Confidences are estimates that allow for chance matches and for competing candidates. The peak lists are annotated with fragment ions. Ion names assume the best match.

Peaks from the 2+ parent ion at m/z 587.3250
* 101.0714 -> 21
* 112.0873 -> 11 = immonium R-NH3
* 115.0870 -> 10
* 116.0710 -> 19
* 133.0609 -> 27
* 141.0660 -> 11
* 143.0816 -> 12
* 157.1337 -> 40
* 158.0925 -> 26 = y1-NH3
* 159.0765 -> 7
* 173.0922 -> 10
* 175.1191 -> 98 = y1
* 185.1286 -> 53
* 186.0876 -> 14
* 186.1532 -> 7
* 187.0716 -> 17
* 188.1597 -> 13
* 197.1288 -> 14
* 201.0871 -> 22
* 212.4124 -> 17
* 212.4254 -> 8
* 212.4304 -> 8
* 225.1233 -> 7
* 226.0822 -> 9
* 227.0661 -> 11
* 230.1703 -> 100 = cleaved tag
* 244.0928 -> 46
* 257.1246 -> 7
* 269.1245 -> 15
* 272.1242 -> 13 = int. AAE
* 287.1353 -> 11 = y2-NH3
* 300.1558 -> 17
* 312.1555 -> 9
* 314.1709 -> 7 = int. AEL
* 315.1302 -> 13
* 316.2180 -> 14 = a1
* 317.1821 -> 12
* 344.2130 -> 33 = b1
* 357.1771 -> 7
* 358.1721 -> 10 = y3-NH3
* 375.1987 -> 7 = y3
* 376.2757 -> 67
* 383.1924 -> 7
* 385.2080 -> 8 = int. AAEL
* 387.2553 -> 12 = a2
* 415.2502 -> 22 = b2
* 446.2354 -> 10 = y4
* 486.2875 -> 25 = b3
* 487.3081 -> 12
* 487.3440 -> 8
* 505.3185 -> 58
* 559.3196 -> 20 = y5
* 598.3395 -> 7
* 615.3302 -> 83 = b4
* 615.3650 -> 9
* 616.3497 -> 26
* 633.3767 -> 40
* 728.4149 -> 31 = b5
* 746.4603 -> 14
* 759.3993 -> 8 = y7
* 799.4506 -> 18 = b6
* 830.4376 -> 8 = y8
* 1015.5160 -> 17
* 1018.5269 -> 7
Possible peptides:
- [TMT6plex]-NAAELAAER (99%)
PTMs: a TMT 6/10/11-plex tag on the N-terminus; Molecular formula: C46[13C]4H85N14[15N]O17; Precursor mass error: +0.2 ppm; Matched intensity: 43%; Bonds covered: 7 of 8; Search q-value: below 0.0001; Protein match: Pre-mRNA-splicing factor RBM22 (Dmel\CG14641, Q95RB1); Position in protein: 278-286; Measured neutral mass: 1172.635 Da; Residues whose order the peaks leave open: A7-E8

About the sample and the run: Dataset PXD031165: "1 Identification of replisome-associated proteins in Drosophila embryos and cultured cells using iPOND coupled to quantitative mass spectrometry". The specimen is from Drosophila melanogaster. The sample: material: whole embryos; time: 3-5 h after egg laying (post-MZT); extract: iPOND streptavidin pull-down of EdU-labelled nascent chromatin; multiplexed conditions: EdU pulse and thymidine chase replicates. The enzyme used for digestion was trypsin. Fragmentation used: HCD.